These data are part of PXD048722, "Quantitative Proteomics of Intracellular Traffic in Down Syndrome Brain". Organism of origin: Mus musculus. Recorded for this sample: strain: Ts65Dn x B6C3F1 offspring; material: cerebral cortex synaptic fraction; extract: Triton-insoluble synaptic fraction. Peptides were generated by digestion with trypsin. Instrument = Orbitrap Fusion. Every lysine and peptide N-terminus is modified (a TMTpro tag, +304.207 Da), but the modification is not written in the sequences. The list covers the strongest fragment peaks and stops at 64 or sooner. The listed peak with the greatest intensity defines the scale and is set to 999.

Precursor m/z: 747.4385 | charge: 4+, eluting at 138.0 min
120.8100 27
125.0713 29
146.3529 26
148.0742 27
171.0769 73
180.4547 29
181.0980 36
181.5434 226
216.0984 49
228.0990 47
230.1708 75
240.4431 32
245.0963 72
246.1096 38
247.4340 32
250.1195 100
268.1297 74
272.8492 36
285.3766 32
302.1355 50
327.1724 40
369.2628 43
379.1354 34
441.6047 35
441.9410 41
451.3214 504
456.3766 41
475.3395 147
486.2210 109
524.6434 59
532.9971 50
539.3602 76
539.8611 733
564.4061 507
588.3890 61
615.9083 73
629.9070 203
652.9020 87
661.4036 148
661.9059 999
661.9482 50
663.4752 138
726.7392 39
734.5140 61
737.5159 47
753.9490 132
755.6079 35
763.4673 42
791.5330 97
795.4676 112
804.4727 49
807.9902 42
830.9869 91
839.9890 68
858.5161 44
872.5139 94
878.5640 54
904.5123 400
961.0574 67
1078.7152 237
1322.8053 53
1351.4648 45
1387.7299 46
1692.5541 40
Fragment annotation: SGA internal = 216.10, TSG-H2O internal = 228.10, PM[Oxidation] internal = 245.10, TSG internal = 246.11, TAE internal = 302.14, b1(2+) = 369.26, y1 = 451.32, b3(2+) = 475.34, PSTAE internal = 486.22, b4(2+) = 539.86, y2 = 564.41, b5(2+) = 588.39, b6-H2O(2+) = 652.90, b6(2+) = 661.91, y3 = 663.48, y4 = 734.51, b1 = 737.52, b8(2+) = 753.95, y5 = 791.53, b9-H2O(2+) = 795.47, b9(2+) = 804.47, b10-H2O(2+) = 830.99, b10(2+) = 839.99, y6 = 878.56, b11(2+) = 904.51, b12(2+) = 961.06, b4 = 1078.72, b6 = 1322.81
Assignment: KVLEPM[Oxidation]PSTAEISTSGAVLK
Confidence: very high, 99%
Competing matches: none close
Calculated mass: 2985.7242 Da | Mass error: +0.2 ppm | Intensity explained: 70% | Backbone bonds with an ion: 16 of 19 | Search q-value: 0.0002 | Taxon: Mus musculus | Residues whose order the peaks leave open: V2-L3, P7-S8, S13-T14